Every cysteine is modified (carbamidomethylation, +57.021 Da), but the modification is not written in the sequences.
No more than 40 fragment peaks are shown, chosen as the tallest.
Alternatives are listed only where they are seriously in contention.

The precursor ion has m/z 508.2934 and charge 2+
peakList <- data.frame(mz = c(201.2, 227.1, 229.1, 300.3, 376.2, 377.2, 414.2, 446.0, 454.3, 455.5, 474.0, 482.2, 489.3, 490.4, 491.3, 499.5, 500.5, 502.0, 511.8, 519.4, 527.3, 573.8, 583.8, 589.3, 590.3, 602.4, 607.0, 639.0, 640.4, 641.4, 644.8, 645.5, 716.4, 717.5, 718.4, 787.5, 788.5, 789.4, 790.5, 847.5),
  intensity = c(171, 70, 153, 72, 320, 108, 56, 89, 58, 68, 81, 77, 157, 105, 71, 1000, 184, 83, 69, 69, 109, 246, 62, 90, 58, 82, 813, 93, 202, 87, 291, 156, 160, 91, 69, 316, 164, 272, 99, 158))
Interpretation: DLANILTQK, very strong
Modified residues: none; Elemental formula: C44H78N12O15; Calculated monoisotopic mass: 1014.5710 Da; Share of listed intensity explained: 49%; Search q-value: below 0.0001; Protein: Glutamine synthetase III (B2M23_05635, A0AAC9W2J9); Position in protein: 606-614; Taxon: Eubacterium limosum
Matched peaks:
201.2 → a2
229.1 → b2
300.3 → b3
376.2 → y3
377.2 → y3 13C
414.2 → b4
489.3 → y4
499.5 → precursor-H2O 2+
527.3 → b5
602.4 → y5
640.4 → b6
641.4 → b6 13C
716.4 → y6
717.5 → y6 13C
787.5 → y7
788.5 → y7 13C

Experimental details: Derived from Eubacterium limosum. Proteins were digested with trypsin. Acquisition instrument: Orbitrap Fusion. MS2 resolution: low (0.5 m/z tolerance).